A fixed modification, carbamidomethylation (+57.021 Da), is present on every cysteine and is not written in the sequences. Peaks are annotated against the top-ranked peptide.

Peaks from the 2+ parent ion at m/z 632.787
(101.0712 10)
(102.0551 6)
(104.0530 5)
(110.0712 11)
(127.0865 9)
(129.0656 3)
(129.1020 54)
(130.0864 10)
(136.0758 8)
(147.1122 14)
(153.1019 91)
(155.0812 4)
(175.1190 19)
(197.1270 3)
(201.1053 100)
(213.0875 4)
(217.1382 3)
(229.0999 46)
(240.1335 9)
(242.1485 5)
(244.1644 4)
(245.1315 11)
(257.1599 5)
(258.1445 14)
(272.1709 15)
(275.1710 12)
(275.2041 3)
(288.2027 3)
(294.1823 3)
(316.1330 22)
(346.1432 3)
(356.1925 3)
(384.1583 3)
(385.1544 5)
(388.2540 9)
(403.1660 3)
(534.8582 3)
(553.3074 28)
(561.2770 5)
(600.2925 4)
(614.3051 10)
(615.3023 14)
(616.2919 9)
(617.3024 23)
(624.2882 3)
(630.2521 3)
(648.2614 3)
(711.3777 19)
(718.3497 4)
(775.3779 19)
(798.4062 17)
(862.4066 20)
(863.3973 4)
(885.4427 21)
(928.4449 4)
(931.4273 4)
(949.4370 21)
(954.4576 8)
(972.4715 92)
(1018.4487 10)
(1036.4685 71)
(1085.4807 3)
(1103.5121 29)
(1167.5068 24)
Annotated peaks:
m/z 175.1190: y1
m/z 272.1709: y2
m/z 617.3024: y5
m/z 718.3497: y6
m/z 775.3779: y7
m/z 862.4066: y8
m/z 949.4370: y9
m/z 1036.4685: y10
m/z 1167.5068: y11
m/z 229.0999: b2
m/z 316.1330: b3
m/z 403.1660: b4
m/z 648.2614: b7
m/z 356.1925: y3-NH3
m/z 553.3074: y5-CH4SO
m/z 600.2925: y5-NH3
m/z 711.3777: y7-CH4SO
m/z 798.4062: y8-CH4SO
m/z 885.4427: y9-CH4SO
m/z 931.4273: y9-H2O
m/z 972.4715: y10-CH4SO
m/z 1018.4487: y10-H2O
m/z 1103.5121: y11-CH4SO
m/z 385.1544: b4-H2O
m/z 630.2521: b7-H2O
m/z 201.1053: a2
m/z 346.1432: internal-TPM[Oxidation]
m/z 104.0530: imm M
Peptide matches:
  PMSSSGTPM[Oxidation]TPR 0.98
Modifications: oxidation on M9 | Intensity explained: 63% | Bond coverage: 9 of 11 | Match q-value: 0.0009 | Protein's organism: Mytilus edulis | Measured neutral mass: 1263.559 Da | Residues whose order the peaks leave open: P8-T10

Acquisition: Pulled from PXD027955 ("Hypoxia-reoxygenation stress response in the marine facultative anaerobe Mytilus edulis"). This one is from Mytilus edulis. Recorded for this sample: material: digestive gland mitochondria; extract: phosphoprotein enrichment; treatment: hypoxia-reoxygenation (10 min anoxia, 15 min reoxygenation). enzyme=trypsin. Instrument = Q Exactive.